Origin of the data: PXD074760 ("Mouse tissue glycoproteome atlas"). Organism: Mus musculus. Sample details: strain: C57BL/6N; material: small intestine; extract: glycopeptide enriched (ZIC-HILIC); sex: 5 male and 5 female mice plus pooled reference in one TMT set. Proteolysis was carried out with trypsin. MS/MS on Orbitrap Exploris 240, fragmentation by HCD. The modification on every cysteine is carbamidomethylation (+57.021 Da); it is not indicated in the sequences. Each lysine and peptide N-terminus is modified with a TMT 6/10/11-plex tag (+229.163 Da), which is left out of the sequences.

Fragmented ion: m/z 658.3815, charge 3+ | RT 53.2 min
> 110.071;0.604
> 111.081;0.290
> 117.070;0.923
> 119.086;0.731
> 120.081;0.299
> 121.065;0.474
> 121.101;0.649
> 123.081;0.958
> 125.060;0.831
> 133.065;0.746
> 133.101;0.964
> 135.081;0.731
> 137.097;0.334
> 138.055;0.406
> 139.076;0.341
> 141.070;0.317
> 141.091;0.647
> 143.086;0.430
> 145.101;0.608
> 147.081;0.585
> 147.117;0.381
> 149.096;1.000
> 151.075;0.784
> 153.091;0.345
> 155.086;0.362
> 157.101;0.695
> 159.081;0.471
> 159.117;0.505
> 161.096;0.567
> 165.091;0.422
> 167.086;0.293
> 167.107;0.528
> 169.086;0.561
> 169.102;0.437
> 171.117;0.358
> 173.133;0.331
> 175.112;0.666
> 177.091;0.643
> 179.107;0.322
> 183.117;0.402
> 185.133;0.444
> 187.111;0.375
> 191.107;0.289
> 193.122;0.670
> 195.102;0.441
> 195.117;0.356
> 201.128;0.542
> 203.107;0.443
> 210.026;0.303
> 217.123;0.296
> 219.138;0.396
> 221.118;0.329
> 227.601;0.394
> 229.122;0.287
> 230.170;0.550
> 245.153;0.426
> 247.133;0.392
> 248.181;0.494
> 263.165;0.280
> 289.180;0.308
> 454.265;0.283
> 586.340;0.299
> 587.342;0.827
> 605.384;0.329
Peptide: AQIIHDSFNLASAK (60%) / something else (40%)
Precursor neutral mass: 1972.123 Da
Matched peaks: imm. H 110.071, imm. F 120.081, tag ion 230.170, b6^2 454.265, y4 605.384